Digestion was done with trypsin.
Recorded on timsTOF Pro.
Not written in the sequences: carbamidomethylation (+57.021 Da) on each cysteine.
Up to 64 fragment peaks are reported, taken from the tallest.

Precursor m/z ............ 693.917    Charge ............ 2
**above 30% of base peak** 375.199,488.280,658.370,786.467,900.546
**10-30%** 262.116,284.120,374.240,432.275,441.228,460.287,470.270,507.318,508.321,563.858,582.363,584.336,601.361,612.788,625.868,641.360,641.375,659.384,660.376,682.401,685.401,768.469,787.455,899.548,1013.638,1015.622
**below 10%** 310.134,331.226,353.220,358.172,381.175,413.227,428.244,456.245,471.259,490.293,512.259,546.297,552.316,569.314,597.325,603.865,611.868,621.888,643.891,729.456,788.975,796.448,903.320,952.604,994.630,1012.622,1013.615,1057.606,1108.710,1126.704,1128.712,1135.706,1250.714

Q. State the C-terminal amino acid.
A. K, lysine.

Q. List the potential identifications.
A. {"FNILIKPETLAK": "99%"}

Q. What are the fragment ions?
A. 331.23: y3+ | 432.28: y4+ | 658.37: y6+ | 786.47: y7+ | 899.55: y8+ | 1012.62: y9+ | 262.12: b2+ | 375.20: b3+ | 488.28: b4+ | 601.36: b5+ | 729.46: b6+ | 994.63: y9-H2O+ | 611.87: y11-NH3++ | 358.17: b3-NH3+ | 470.27: b4-H2O+ | 471.26: b4-NH3+ | 584.34: b5-NH3+ | 460.29: a4+ | 685.40: precursor-NH3++ | 441.23: PETL internal

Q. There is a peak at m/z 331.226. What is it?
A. The peak at m/z 331.226 belongs to y3+, i.e. the last 3 residues (LAK), charge 1+.

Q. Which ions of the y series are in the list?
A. y3, y4, y6, y7, y8 and y9.